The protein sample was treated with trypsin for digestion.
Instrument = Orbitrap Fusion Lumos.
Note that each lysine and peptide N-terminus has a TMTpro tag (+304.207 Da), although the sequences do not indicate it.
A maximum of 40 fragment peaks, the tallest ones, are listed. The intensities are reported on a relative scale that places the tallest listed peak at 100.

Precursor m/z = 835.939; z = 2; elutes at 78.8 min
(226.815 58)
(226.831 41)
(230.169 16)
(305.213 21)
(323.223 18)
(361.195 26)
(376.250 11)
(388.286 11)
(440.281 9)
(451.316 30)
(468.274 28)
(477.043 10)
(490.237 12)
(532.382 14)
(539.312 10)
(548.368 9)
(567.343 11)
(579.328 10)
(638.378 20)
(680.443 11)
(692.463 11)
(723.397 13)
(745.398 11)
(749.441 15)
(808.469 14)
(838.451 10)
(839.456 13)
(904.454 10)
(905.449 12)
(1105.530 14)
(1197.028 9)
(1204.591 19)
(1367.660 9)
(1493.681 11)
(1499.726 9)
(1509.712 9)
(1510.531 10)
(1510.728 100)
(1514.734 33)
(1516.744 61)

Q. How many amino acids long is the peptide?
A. It has 11 residues.

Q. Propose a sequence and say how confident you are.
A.
1. YVAEAITEEWR [99%]

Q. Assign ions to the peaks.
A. 361.195 = y2+ +WR, 490.237 = y3+ +E, 904.454 = y7+, 468.274 = b1+ +Y, 567.343 = b2+ +V, 638.378 = b3+ +A, 838.451 = b5+ +EA, 440.281 = a1+, 305.213 = intact tag

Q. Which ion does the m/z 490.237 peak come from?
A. m/z: 490.237 | Ion: y3+ | Description: the last 3 residues (EWR), charge 1+

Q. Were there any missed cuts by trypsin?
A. No.

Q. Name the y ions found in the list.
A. y2, y3 and y7.